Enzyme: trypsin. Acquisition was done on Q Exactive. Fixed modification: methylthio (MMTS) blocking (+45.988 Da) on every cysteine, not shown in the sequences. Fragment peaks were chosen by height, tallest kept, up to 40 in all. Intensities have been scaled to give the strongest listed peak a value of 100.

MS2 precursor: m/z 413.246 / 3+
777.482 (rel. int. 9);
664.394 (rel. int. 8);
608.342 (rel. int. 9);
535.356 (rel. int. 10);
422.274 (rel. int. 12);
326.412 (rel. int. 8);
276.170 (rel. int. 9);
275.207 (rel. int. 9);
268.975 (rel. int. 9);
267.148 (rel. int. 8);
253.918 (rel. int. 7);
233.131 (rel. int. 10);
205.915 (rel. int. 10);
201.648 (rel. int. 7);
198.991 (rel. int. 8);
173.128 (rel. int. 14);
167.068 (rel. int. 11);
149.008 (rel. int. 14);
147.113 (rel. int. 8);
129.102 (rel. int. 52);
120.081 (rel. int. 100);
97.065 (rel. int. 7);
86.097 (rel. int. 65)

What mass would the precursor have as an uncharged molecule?
Multiplying (m/z − 1.00728) by 3 gives a neutral mass of 1236.716 Da.

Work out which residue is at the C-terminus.
K, lysine.

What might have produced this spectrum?
M[Oxidation]LSILEIFKK (prob. 98%)

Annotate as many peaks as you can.
* 86.097 = imm(L/I)
* 120.081 = imm(F)
* 129.102 = y1-H2O
* 147.113 = y1
* 233.131 = a2
* 275.207 = y2
* 276.170 = int. FK
* 422.274 = y3
* 535.356 = y4
* 664.394 = y5
* 777.482 = y6